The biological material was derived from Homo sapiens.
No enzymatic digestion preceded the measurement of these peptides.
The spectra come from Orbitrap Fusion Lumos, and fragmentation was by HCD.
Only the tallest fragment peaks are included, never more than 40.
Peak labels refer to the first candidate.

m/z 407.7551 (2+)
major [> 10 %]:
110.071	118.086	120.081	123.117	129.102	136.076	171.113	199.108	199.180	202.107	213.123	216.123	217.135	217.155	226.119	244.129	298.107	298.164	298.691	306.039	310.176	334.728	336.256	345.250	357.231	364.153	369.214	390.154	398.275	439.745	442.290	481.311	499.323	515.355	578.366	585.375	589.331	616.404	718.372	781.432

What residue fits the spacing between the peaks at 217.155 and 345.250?
Between the peaks lies a gap of 128.095, matching lysine (K), for which the residue mass is 128.095.

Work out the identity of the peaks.
y1 +V at 118.09; y2 +V at 217.16; y3 +K at 345.25; y5 +GI at 515.36; y6 +T at 616.40; y7^2 +P at 357.23; b2 +TP at 199.11; a2 at 171.11; internal-PTGI at 369.21; internal-GIKV at 398.28

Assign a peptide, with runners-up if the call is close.
TPTGIKVV
Posterior probability: 98%